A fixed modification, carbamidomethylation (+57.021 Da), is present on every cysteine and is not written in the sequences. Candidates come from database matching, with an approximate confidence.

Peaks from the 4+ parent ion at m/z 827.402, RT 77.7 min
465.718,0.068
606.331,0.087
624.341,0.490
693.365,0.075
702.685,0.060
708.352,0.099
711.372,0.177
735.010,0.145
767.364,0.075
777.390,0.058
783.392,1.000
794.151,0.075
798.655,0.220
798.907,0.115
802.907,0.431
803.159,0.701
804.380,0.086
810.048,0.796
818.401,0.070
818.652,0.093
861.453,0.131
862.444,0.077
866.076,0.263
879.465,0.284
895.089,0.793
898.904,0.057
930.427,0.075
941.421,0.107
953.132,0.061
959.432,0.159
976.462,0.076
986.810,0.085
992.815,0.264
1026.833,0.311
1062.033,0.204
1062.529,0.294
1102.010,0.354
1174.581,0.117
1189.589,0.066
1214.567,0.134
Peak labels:
y7 767.364
y8 930.427
y8++ 465.718
y19++ 1102.010
y19+++ 735.010
y21++ 1214.567
y21+++ 810.048
y23+++ 866.076
y24+++ 895.089
y27+++ 992.815
b6 624.341
b7 711.372
b9 879.465
b6-H2O 606.331
b7-H2O 693.365
b9-H2O 861.453
b9-NH3 862.444
precursor-H3PO4++++ 802.907
precursor-H3PO4++++ iso1 803.159
Peptide call: TQTPPVSPAPQPTEERLPSS[Phospho]PVYEDAASFK (35%) or TQTPPVSPAPQPTEERLPS[Phospho]SPVYEDAASFK (15%)
Measured neutral mass: 3305.579 Da

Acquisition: The sample is from Homo sapiens. The sample: strain: HEK293F; material: purified mGlu3-beta-arrestin1-scFv30 protein complex; genotype: co-expression of FLAG-mGlu3, beta-arrestin1-scFv30 and GRK2; medium: SMM293-TII expression medium; time: 48 h post-transfection; extract: Fe-NTA phosphopeptide enrichment of tryptic digest. Digested with trypsin. Spectra from Orbitrap Fusion, fragmentation method CID.